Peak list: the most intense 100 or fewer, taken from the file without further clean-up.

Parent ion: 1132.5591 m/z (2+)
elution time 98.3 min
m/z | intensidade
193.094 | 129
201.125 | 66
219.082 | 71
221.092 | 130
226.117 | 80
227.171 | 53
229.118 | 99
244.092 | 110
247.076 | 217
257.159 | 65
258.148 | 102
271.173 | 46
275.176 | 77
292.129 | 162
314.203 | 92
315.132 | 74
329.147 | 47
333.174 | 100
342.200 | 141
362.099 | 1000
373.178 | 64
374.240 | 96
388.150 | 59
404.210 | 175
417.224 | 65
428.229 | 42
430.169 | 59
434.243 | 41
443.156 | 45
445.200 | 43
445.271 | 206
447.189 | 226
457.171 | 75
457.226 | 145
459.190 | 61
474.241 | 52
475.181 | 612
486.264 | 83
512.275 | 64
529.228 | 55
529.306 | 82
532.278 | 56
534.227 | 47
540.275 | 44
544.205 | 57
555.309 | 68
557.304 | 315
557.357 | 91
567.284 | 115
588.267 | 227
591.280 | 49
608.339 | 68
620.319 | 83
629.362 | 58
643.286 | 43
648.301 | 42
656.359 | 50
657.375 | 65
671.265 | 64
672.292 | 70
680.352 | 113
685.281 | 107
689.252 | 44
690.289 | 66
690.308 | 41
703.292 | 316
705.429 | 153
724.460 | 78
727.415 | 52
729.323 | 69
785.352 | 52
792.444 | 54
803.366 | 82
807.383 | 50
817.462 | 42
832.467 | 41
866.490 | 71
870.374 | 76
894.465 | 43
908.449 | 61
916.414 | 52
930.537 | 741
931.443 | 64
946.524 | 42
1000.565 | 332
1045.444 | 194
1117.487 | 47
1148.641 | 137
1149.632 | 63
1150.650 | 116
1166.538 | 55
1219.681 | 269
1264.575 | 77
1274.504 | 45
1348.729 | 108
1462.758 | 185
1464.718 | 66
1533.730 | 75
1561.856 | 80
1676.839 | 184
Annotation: a2 (219.082) | int PQ (226.117) | int DL (229.118) | int NE (244.092) | b2 (247.076) | y2-H2O (257.159) | y2-NH3 (258.148) | y2 (275.176) | int DLI (342.200) | b3 (362.099) | y3 (374.240) | y4 (445.271) | a4 (447.189) | b4-H2O (457.171) | int DLID (457.226) | b4 (475.181) | int PQFLA (557.304) | b5 (588.267) | b6-H2O (685.281) | b6 (703.292) | y6 (705.429) | b8 (916.414) | y8 (930.537) | b9 (1045.444) | y10 (1148.641) | y11 (1219.681) | y12 (1348.729) | y13 (1462.758) | y14 (1561.856) | y15 (1676.839)
Possible peptides:
1. DMDLIDVNEAFAPQFLAVQK, high
Molecular formula: C102H158N24O32S | Monoisotopic mass: 2263.1195 Da | Error: -7.0 ppm | Bond coverage: 14 of 19 | Taxon: Rattus norvegicus

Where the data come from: Organism: Rattus norvegicus. The proteins were cleaved with trypsin. Instrument = impact II.